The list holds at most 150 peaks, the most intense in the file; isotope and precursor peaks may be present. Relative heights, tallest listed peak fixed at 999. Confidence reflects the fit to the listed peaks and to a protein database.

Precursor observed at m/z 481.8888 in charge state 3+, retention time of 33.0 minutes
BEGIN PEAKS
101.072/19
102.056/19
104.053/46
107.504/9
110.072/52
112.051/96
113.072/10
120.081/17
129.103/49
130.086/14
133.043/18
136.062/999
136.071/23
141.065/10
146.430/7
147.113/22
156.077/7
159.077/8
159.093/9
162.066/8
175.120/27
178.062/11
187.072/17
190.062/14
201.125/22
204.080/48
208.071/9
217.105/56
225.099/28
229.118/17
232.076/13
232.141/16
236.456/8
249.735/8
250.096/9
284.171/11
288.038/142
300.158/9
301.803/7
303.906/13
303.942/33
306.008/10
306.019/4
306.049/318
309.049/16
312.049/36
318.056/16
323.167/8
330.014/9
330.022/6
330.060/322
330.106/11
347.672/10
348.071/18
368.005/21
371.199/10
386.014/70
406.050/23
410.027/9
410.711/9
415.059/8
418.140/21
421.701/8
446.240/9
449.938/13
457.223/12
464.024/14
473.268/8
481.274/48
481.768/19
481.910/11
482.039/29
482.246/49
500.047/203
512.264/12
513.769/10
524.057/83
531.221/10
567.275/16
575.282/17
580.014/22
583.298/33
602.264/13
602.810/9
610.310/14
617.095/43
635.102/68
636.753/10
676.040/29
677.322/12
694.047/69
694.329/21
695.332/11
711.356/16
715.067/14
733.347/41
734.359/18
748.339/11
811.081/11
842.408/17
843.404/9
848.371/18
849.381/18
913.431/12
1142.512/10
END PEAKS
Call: C[+57.0215]AGEIAMQANNHK
Confidence in the match: 0.90
Formula: C57H94N20O20S2
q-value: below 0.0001
Annotated peaks: 101.072 [imm Q] | 102.056 [imm E] | 104.053 [imm M] | 110.072 [imm H] | 129.103 [y1-H2O] | 130.086 [y1-NH3] | 133.043 [a1] | 147.113 [y1] | 204.080 [a2] | 232.076 [b2] | 284.171 [y2] | 347.672 [y6-NH3^2+] | 418.140 [b4] | 421.701 [y7^2+] | 457.223 [y8^2+] | 512.264 [y4] | 513.769 [y9^2+] | 531.221 [b5] | 583.298 [y5] | 602.264 [b6] | 694.329 [y6-NH3] | 695.332 [y6-NH3 13C] | 711.356 [y6] | 842.408 [y7] | 843.404 [y7 13C] | 913.431 [y8]

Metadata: The sample was sourced from Mus musculus. Proximal and distal colonic epithelium of healthy wild-type mice were compared using a combined metabolomics, lipidomics and proteomics workflow. Each colon region was sampled from four mice in three biopsies each. The proteomics data are label-free. Digest: trypsin. Spectra were acquired by HCD fragmentation; the instrument was Q Exactive HF-X.